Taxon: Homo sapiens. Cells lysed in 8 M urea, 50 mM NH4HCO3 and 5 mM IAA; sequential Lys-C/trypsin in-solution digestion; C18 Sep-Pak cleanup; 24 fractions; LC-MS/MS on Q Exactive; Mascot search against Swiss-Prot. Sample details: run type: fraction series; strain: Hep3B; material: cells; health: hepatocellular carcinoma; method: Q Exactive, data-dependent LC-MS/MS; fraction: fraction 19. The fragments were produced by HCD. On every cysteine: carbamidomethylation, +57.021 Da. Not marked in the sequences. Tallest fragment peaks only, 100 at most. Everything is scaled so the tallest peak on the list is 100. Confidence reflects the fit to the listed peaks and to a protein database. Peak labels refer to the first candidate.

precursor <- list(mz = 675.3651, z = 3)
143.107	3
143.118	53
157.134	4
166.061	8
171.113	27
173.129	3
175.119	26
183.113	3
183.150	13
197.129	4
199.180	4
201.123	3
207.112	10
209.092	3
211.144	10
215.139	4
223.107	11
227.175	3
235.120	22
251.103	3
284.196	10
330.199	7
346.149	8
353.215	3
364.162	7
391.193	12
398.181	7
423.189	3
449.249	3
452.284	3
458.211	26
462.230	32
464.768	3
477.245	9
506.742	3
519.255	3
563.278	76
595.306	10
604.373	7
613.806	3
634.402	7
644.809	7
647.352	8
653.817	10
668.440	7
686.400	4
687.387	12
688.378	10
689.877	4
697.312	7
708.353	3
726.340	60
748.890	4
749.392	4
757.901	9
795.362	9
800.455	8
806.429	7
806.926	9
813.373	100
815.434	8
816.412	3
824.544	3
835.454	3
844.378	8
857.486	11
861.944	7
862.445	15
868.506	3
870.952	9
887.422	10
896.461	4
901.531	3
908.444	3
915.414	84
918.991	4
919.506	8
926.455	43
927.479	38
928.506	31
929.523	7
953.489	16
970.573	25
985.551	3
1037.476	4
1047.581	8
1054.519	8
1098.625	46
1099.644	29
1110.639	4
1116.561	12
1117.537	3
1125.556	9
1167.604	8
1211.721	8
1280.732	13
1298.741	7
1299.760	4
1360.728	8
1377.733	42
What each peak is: 175.119 (y1); 391.193 (y3); 462.230 (y4); 563.278 (y5); 726.340 (y6); 813.373 (y7); 926.455 (y8); 1054.519 (y9); 1167.604 (y10); 1377.733 (y12); 757.901 (y13++); 806.429 (y14++); 647.352 (b6); 857.486 (b8); 970.573 (b9); 1098.625 (b10); 1211.721 (b11); 1298.741 (b12); 223.107 (y4-NH3++); 795.362 (y7-H2O); 398.181 (y7-H2O++); 908.444 (y8-H2O); 1037.476 (y9-NH3); 519.255 (y9-NH3++); 748.890 (y13-H2O++); 749.392 (y13-NH3++); 1280.732 (b12-H2O); 173.129 (LS-CO internal); 183.113 (LS-H2O internal); 183.150 (PL-CO internal); 199.180 (LL-CO internal); 201.123 (LS internal); 211.144 (PL internal); 227.175 (LL internal); 235.120 (PH internal); 251.103 (SY internal); 423.189 (SYTA internal); 452.284 (PLLQ internal); 686.400 (PHPLLQ internal); 806.926 (y14++ 13C)
Call: (+42.01)-GLLSPHPLLQLSYTATDR (prob. 99%)
Elemental formula: C91H146N24O28
Precursor mass error: -0.2 ppm
Share of listed intensity explained: 51%
Bonds covered: 12 of 17
Protein: Fatty acid synthase (FASN, P49327)
Protein positions: 1258-1275
Protein's organism: Homo sapiens
Observed mass: 2023.073 Da
Order not fixed by the main ion series: G1-S4, P7-L8, T16-D17